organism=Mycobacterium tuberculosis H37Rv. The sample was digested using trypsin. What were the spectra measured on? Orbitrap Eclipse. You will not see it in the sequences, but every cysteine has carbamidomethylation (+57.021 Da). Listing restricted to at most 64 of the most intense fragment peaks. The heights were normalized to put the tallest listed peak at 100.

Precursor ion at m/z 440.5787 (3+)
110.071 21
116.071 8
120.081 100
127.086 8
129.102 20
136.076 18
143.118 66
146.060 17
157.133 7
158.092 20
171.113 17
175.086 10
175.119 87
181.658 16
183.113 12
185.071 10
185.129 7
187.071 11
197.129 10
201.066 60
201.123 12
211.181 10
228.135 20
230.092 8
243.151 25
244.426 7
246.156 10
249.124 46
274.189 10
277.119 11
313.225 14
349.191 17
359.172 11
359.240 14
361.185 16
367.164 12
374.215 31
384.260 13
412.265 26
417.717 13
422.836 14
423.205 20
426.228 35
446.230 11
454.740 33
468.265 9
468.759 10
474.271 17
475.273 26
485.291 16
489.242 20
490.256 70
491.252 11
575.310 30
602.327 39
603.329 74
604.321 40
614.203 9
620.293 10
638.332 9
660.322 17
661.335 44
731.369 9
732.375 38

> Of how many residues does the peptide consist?
14 residues.

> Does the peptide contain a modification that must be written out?
Yes, deamidation on N10.

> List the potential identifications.
GLGIAGPGPN[Deamidated]GRPR
Certainty: 0.98
Close rivals: none

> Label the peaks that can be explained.
a2 143.118
y1-NH3 158.092
b2 171.113
y1 175.119
b3 228.135
y4^2 243.151
y6^2 349.191
internal-PGPN[Deamidated] 367.164
y8-NH3^2 417.717
y8^2 426.228
y9-NH3^2 446.230
y9^2 454.740
y4-NH3 468.265
y4 485.291
y10^2 490.256
y12^2 575.310

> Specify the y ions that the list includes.
y1, y4, y6, y8, y9, y10 and y12.

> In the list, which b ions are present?
b2 and b3.